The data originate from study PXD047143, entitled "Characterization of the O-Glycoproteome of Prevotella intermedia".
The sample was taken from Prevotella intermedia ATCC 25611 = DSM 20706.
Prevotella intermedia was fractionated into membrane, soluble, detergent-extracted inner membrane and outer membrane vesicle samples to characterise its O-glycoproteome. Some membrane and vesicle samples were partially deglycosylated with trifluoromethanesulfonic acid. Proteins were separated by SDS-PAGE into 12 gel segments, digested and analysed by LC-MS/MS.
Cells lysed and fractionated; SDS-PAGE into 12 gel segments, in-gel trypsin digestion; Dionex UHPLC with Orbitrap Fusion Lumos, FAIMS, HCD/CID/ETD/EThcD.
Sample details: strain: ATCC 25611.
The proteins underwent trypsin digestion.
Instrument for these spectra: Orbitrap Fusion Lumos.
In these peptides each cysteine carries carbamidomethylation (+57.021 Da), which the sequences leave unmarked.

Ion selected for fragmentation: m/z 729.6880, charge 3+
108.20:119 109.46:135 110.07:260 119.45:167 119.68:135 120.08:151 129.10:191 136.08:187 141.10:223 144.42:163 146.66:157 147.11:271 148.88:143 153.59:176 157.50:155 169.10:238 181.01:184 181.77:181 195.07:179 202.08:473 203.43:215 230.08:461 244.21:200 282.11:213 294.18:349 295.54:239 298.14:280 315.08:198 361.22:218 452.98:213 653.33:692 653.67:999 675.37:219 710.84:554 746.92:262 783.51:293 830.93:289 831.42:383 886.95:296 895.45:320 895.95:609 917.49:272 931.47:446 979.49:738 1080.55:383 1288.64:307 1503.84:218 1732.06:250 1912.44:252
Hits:
- NDPAETTGLAHYLEHIMFK	almost certain
Theoretical neutral mass: 2186.0466 Da; Cleavages seen: 9 of 18; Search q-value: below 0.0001; Order not shown by the fragments: N1-D2, P3-A4, T6-L9, A10-H11, L13-E14, H15-M17
Fragment assignments:
147.11  y1 +K
294.18  y2 +F
675.37  y5 +HIM
917.49  y7 +LE
1080.55  y8 +Y
1288.64  y10 +AH
830.93  y14(2+)
895.45  y15(2+) +E
979.49  y17(2+) +PA
653.33  y17(3+)
230.08  b2 +ND
129.10  y1-18
202.08  a2
298.14  internal PAE
110.07  immonium H
120.08  immonium F
136.08  immonium Y
653.67  y17(3+) 13C
831.42  y14(2+) 13C
895.95  y15(2+) 13C